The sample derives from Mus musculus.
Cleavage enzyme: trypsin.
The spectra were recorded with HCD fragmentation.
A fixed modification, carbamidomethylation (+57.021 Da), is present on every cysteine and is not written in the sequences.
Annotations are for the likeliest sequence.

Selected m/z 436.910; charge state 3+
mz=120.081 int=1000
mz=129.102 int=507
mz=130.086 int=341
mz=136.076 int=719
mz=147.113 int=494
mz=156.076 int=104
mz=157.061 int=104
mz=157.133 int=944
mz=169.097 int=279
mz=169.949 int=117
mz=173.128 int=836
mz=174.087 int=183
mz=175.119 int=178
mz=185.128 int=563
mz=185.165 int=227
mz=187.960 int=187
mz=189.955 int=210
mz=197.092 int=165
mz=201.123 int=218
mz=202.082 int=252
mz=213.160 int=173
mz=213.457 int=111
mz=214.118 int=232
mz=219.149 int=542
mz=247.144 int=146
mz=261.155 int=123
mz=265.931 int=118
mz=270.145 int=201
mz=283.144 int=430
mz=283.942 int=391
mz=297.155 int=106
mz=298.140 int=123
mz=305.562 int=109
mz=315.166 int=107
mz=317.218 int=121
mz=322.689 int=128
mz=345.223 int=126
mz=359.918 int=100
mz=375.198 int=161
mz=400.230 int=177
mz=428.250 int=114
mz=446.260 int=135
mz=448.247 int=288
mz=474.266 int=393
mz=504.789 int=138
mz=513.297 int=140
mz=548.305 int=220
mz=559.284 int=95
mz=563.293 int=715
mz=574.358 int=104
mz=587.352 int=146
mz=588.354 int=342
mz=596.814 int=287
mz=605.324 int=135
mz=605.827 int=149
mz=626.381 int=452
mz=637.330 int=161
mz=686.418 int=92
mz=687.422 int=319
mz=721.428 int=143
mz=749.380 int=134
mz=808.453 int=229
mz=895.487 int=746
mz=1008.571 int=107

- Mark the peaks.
  147.11 (y(1) +K); 317.22 (y(3) +AV); 446.26 (y(4) +E); 574.36 (y(5) +K); 721.43 (y(6) +F); 808.45 (y(7) +S); 895.49 (y(8) +S); 448.25 (y(8)++); 1008.57 (y(9) +L); 504.79 (y(9)++); 548.31 (y(10)++ +S); 605.32 (y(11)++ +N); 214.12 (b(2) +VN); 129.10 (y(1)-H2O); 130.09 (y(1)-NH3); 428.25 (y(4)-H2O); 596.81 (y(11)-NH3++); 197.09 (b(2)-NH3); 297.16 (int(NSL-H2O)); 315.17 (int(NSL)); 120.08 (immonium F); 605.83 (y(11)++ isotope)

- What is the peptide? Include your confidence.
  #1 VNSLSSFKEAVK, 99%

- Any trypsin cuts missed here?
  Total missed: 1 (after K8).

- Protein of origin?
  Collagen alpha-2(VI) chain (Col6a2, Q02788), residues 696 to 707.

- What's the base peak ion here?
  At m/z 120.081: immonium F, corresponding to the immonium ion of phenylalanine.

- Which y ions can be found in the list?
  y1, y3, y4, y5, y6, y7, y8, y9, y10 and y11.